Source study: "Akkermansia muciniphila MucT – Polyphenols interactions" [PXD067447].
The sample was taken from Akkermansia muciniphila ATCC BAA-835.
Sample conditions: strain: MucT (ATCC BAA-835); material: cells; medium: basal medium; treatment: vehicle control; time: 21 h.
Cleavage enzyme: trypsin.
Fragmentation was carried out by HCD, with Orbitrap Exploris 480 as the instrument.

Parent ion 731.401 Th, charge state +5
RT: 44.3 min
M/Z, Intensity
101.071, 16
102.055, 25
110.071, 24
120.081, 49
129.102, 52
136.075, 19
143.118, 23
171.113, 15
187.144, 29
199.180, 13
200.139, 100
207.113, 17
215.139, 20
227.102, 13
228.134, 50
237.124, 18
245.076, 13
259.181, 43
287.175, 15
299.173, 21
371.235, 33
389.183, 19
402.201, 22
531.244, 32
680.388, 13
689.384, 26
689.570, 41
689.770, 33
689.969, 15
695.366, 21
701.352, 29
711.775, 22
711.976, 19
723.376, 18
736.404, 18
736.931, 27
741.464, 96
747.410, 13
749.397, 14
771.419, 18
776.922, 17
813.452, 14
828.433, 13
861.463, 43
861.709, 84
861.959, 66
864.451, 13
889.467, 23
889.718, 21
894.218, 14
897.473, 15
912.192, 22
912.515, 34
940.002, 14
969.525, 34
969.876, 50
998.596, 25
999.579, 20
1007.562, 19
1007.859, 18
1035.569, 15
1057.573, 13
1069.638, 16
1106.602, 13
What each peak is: 101.071 imm. Q; 102.055 imm. E; 120.081 imm. F; 129.102 y1-H2O; 200.139 a2; 228.134 b2; 299.173 b3; 371.235 y6++; 389.183 internal-MKE; 741.464 y6; 747.410 b7; 912.192 y25+++; 969.525 y27+++; 998.596 y9; 1069.638 y10; 1106.602 y20++
Best candidate: NIASFTIGDPAQLLVNMKEKGVWAAGTVPVEIRK [0.60]
Neutral mass: 3651.969 Da